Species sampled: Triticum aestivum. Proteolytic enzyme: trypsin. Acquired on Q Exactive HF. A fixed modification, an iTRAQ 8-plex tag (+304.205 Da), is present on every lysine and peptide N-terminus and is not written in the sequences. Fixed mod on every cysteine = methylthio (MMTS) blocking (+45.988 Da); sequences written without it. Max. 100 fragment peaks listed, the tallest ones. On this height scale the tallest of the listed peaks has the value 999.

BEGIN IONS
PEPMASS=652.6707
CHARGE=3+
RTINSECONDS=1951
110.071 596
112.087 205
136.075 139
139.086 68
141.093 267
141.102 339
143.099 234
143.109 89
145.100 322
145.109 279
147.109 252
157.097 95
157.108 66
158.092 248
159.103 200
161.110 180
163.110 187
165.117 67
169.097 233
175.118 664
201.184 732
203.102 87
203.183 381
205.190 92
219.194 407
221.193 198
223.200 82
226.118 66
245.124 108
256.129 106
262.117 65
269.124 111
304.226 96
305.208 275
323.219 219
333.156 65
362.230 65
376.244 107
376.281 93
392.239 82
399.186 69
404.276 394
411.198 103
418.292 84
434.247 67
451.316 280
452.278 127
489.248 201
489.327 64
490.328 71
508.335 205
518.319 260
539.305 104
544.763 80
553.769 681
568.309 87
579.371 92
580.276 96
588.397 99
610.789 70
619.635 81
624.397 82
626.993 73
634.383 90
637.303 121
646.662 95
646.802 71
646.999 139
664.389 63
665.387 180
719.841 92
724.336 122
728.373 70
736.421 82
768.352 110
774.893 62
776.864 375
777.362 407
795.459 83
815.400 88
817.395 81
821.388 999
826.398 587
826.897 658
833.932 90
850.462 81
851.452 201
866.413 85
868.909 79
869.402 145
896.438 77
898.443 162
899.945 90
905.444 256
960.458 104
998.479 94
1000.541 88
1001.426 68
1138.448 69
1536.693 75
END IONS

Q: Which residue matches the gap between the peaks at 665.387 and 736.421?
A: Delta = 71.034; match: alanine (A) (residue mass 71.037).

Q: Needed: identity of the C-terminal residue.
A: Arginine (R).

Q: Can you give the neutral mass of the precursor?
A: Evaluating 3 × (m/z − 1.00728) gives 1954.990 Da.

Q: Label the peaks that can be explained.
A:
175.118 → y1 +R
580.276 → y6
637.303 → y7 +G
724.336 → y8 +S
821.388 → y9 +P
411.198 → y9++
489.248 → y10++ +R
553.769 → y11++ +E
610.789 → y12++ +N
719.841 → y14++ +FA
776.864 → y15++ +N
404.276 → b1 +V
518.319 → b2 +N
665.387 → b3 +F
736.421 → b4 +A
850.462 → b5 +N
568.309 → b7++ +ER
157.108 → y1-H2O
158.092 → y1-NH3
245.124 → y2-NH3
960.458 → y10-NH3
544.763 → y11-H2O++
768.352 → y15-NH3++
376.281 → a1
490.328 → a2
646.662 → precursor-H2O+++
646.999 → precursor-NH3+++
262.117 → internal GGF
333.156 → internal NFA
112.087 → R-NH3 immonium
777.362 → y15++ isotope

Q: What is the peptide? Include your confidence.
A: VNFANERPSGGGGFSR, near certain, 99%

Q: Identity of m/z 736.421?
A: At m/z 736.421 the ion is b4, which denotes the first 4 residues (VNFA), charge 1+.

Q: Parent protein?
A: RRM domain-containing protein (LOC123063065, A0A3B6EN15), residues 117 to 132.

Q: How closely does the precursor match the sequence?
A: Calculated m/z: 652.6712; error: -0.7 ppm.